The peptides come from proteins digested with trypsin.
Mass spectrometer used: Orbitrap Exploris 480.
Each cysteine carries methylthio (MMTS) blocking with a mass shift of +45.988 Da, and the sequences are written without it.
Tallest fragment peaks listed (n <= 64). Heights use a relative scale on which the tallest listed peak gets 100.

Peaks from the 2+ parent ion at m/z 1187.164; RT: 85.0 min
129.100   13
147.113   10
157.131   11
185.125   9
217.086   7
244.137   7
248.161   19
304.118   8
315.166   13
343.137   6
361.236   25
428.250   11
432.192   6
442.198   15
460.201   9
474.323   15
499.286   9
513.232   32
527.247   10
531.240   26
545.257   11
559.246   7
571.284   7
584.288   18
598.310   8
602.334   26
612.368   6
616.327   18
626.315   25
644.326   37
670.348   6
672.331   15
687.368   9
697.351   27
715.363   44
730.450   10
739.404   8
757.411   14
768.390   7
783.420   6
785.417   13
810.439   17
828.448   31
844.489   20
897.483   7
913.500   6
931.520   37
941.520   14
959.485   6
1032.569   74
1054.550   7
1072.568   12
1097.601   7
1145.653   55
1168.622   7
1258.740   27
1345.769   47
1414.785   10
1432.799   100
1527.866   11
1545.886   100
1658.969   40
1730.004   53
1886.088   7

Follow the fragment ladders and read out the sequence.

Taking the precursor at m/z 1187.164 with its charge of 2+, we get a neutral mass of 2372.313 Da.

y ladder, read from the C-terminal end, beginning with water plus a proton (19.018):
y1 147.113: +128.095 = K
y2 248.161: +101.048 = T
y? 730.450: +482.289 = an open gap
y? 844.489: +114.039 = N
y? 931.520: +87.031 = S
y? 1032.569: +101.049 = T
y? 1145.653: +113.084 = L/I
y? 1258.740: +113.087 = L/I
y? 1345.769: +87.029 = S
y? 1432.799: +87.030 = S
y? 1545.886: +113.087 = L/I
y? 1658.969: +113.083 = L/I
y? 1730.004: +71.035 = A
y? 1886.088: +156.084 = a gap consistent with R, or G + V
The whole peptide (MH+) lies 487.23 above the last y ion, matching an open gap

b fragments, read from the N-terminus, starting with one proton (1.007):
b? 545.257: +544.250 = an open gap
b? 644.326: +99.069 = V
b? 715.363: +71.037 = A
b? 828.448: +113.085 = L/I

Joining the ladders at b 545.257 and y 1886.088: 57.02 = G

Combined: [487.23 Da]GVALLSSLLTSN[482.289 Da]TK. These steps give only the mass of each gap. Mass does not tell L from I, so L stands for either.

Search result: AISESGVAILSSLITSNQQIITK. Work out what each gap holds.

487.23 = AISES (calculated 487.228)
482.289 = QQII (calculated 482.285)
The whole peptide comes to 2372.316 Da, against 2372.313 measured.

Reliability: very high, 99%
Peaks accounted for:
147.113: y1
157.131: a2
248.161: y2
315.166: SGVA internal
527.247: b6-18
545.257: b6
616.327: a7
626.315: b7-18
644.326: b7
687.368: a8
697.351: b8-18
715.363: b8
730.450: y6
810.439: b9-18
828.448: b9
844.489: y7
931.520: y8
1032.569: y9
1145.653: y10
1258.740: y11
1345.769: y12
1414.785: y13-18
1432.799: y13
1527.866: y14-18
1545.886: y14
1658.969: y15
1730.004: y16
1886.088: y18